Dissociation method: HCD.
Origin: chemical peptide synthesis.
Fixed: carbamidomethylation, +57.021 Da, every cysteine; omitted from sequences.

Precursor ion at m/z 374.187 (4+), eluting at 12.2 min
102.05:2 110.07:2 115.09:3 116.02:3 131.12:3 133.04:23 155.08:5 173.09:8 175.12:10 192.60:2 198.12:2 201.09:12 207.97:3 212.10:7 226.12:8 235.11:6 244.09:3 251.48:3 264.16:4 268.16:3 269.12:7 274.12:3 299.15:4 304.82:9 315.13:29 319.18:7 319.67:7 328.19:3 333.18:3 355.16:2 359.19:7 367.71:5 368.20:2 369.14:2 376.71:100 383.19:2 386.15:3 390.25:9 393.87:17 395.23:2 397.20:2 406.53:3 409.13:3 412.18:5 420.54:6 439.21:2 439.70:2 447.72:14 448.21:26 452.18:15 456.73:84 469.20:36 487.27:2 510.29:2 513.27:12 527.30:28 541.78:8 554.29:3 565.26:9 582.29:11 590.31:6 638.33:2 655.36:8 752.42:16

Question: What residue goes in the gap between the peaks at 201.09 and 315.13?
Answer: The residue matching the gap of 114.04 is asparagine (N), residue mass 114.04.

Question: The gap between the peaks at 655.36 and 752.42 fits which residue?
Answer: The observed gap, 97.06, agrees with the residue mass of proline (P), 97.05.

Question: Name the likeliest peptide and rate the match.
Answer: AENPGICPQHSKR
ID confidence: almost certain, 99%
Runners-up: -

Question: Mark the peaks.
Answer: {"102.05": "E immonium", "110.07": "H immonium", "133.04": "C(cam) immonium", "155.08": "int. PG", "173.09": "a2", "175.12": "y1", "198.12": "int. PQ-CO", "201.09": "b2", "212.10": "int. NP", "226.12": "int. PQ", "244.09": "int. EN", "251.48": "y6 3+", "264.16": "y4 2+", "268.16": "int. PGI", "269.12": "int. NPG", "274.12": "int. IC", "304.82": "y7 3+", "315.13": "b3", "319.18": "y5-H2O 2+", "319.67": "y5-NH3 2+", "328.19": "y5 2+", "367.71": "y6-H2O 2+", "368.20": "y6-NH3 2+", "376.71": "y6 2+", "386.15": "int. CPQ", "390.25": "y3", "393.87": "y10 3+", "412.18": "b4", "447.72": "y7-H2O 2+", "448.21": "y7-NH3 2+", "452.18": "b5-NH3", "456.73": "y7 2+", "469.20": "b5", "513.27": "y8 2+", "527.30": "y4", "541.78": "y9 2+", "554.29": "a6", "565.26": "b6-NH3", "582.29": "b6", "590.31": "y10 2+", "638.33": "y5-NH3", "655.36": "y5", "752.42": "y6"}

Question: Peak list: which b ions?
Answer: b2, b3, b4, b5 and b6.

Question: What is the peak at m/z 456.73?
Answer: m/z 456.73 = y7 2+; the last 7 residues (CPQHSKR), charge 2+.

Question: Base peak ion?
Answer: m/z 376.71 is identified as y6 2+, representing the last 6 residues (PQHSKR), charge 2+.